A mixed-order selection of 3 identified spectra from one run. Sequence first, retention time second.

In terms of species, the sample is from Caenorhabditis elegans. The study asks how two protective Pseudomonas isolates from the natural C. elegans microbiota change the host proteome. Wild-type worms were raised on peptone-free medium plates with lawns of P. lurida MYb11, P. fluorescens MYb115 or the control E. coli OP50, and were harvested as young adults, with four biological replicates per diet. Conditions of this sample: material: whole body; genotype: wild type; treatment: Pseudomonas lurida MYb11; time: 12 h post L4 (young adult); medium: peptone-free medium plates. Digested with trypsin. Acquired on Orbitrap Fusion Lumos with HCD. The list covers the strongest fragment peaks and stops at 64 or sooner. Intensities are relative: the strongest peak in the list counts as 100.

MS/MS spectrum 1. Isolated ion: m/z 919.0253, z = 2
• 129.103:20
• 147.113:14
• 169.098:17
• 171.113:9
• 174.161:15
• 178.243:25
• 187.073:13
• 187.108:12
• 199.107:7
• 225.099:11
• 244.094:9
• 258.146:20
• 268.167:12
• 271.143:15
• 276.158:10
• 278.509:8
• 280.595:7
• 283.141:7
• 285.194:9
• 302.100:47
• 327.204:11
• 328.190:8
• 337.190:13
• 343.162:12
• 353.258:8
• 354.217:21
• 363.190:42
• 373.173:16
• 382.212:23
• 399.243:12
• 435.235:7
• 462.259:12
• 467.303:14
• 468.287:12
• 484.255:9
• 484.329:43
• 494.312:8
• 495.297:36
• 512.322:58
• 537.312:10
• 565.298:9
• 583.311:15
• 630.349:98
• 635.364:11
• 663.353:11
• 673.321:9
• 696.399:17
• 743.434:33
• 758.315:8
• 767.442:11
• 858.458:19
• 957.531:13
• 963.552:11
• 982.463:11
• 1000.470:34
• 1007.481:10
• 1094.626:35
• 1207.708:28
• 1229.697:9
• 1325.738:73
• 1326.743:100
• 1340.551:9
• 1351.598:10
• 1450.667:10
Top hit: KGVNLPGTIVDLPAVSEK (confidence 99%)
Labelled peaks: 129.103 -> y1-H2O, 147.113 -> y1, 169.098 -> b2-NH3, 171.113 -> internal-AV, 187.108 -> internal-VS, 258.146 -> y2-H2O, 268.167 -> b3-NH3, 271.143 -> internal-GVN, 276.158 -> y2, 285.194 -> b3, 327.204 -> internal-VNL, 328.190 -> internal-IVD, 363.190 -> y3, 382.212 -> b4-NH3, 462.259 -> y4, 468.287 -> internal-PGTIV, 484.329 -> a5, 494.312 -> b5-H2O, 495.297 -> b5-NH3, 512.322 -> b5, 583.311 -> internal-PGTIVD, 630.349 -> y6, 743.434 -> y7, 767.442 -> b8, 858.458 -> y8, 957.531 -> y9, 1094.626 -> b11, 1207.708 -> b12, 1325.738 -> y13, 1326.743 -> y13 isotope
RT (min): 117.7

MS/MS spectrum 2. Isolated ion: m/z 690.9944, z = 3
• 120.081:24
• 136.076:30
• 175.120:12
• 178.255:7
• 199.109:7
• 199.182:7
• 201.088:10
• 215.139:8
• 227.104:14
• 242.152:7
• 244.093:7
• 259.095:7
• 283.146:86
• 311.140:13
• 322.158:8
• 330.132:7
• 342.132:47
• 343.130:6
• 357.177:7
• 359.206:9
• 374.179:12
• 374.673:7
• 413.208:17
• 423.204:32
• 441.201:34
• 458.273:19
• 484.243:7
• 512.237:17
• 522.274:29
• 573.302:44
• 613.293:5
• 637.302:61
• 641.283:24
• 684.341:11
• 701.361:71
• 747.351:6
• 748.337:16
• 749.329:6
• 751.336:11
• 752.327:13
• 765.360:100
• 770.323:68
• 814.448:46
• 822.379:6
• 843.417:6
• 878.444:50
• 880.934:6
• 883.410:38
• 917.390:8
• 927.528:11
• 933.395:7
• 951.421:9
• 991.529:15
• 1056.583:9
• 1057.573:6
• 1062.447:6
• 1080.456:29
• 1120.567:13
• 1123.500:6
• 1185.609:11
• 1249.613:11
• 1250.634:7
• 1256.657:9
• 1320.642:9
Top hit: FYPEDVAEEIIQDVTM(ox)R (confidence 99%)
Labelled peaks: 120.081 -> F immonium, 136.076 -> Y immonium, 175.120 -> y1, 199.109 -> internal-PE-CO, 201.088 -> internal-AE, 227.104 -> internal-PE, 242.152 -> internal-IQ, 244.093 -> internal-QD, 259.095 -> internal-EE, 283.146 -> a2, 311.140 -> b2, 322.158 -> y2, 330.132 -> internal-AEE, 342.132 -> internal-PED, 357.177 -> internal-IQD, 359.206 -> y3-CH4SO, 374.179 -> y6-H2O++, 374.673 -> y6-NH3++, 423.204 -> y3, 441.201 -> internal-PEDV, 458.273 -> y4-CH4SO, 512.237 -> internal-PEDVA, 522.274 -> y4, 573.302 -> y5-CH4SO, 637.302 -> y5, 641.283 -> internal-PEDVAE, 701.361 -> y12-H2O++, 747.351 -> y6-H2O, 748.337 -> y6-NH3, 751.336 -> b6, 765.360 -> y6, 814.448 -> y7-CH4SO, 822.379 -> b7, 878.444 -> y7, 880.934 -> y15++, 927.528 -> y8-CH4SO, 933.395 -> b8-H2O, 951.421 -> b8, 991.529 -> y8, 1062.447 -> b9-H2O, 1080.456 -> b9, 1120.567 -> y9, 1249.613 -> y10, 1256.657 -> y11-CH4SO, 1320.642 -> y11
RT (min): 170.1

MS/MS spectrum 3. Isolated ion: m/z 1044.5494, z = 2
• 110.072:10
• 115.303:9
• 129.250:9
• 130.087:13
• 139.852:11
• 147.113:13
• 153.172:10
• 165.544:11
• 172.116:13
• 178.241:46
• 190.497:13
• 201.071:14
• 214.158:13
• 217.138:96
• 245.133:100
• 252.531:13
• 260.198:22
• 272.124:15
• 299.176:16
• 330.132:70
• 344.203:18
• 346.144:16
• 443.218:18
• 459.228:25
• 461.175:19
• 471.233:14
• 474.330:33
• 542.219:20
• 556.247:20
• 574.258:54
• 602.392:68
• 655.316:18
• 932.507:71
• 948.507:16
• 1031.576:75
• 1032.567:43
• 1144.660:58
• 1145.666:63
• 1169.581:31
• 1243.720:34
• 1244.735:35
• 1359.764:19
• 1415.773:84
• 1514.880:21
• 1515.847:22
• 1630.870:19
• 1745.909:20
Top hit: MLVDDVGDVIVTNDGATILK (confidence 99%)
Labelled peaks: 130.087 -> y1-NH3, 147.113 -> y1, 217.138 -> a2, 245.133 -> b2, 260.198 -> y2, 272.124 -> internal-DVG, 330.132 -> internal-VDD, 344.203 -> b3, 443.218 -> internal-LVDD, 459.228 -> b4, 474.330 -> y4, 556.247 -> b5-H2O, 574.258 -> b5, 602.392 -> y6, 655.316 -> b6-H2O, 932.507 -> y9, 1031.576 -> y10, 1144.660 -> y11, 1145.666 -> y11 isotope, 1243.720 -> y12, 1415.773 -> y14
RT (min): 146.2